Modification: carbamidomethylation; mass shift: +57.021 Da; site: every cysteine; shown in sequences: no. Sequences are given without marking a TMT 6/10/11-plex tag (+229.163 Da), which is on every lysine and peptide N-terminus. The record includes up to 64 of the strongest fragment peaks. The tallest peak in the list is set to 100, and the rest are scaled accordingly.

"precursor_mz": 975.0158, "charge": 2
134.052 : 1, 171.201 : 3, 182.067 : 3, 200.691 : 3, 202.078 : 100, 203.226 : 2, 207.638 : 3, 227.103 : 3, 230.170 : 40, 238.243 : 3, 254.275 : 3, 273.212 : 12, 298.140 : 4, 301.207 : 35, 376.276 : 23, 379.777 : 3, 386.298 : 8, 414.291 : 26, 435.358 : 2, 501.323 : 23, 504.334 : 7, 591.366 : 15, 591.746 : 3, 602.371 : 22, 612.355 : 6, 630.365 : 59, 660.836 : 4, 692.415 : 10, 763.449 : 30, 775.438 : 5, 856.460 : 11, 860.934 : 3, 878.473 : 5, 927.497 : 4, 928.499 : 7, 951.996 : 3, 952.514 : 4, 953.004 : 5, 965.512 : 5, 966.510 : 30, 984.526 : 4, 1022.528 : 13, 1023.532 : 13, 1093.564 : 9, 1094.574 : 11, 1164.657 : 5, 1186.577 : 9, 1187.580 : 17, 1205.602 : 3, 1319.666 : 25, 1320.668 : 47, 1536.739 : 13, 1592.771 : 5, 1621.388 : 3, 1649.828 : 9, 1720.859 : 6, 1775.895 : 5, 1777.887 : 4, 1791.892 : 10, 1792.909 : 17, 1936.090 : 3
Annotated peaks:
630.365	b4
230.170	intact tag
301.207	b1
763.449	y5
966.510	precursor-NH3++
414.291	b2
1319.666	y11
376.276	y1
501.323	b3
602.371	a4
591.366	y3
1023.532	y8 M+1
1022.528	y8
273.212	a1
856.460	b6
1094.574	y9 M+1
692.415	y4
1093.564	y9
1186.577	b10
386.298	a2
504.334	y2
612.355	b4-H2O
878.473	y6
965.512	y7
927.497	b7
298.140	PEA internal
984.526	b8
227.103	EP internal
Shortlist:
- ALSEPEAGSDATSQK | firm
Chemical formula: C76[13C]8H139N19[15N]2O31
Precursor mass error: +0.8 ppm
Bond coverage: 13 of 14
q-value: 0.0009
Neutral mass: 1948.017 Da

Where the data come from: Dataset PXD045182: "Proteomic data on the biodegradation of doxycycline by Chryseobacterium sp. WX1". Origin (species): Chryseobacterium sp. P567. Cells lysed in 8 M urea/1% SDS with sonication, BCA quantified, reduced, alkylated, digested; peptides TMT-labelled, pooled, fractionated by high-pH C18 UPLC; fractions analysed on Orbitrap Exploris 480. Sample details: strain: WX1; material: cells; time: 24 h; medium: doxycycline degradation medium. enzyme=trypsin. Recorded with HCD fragmentation (instrument: Orbitrap Exploris 480).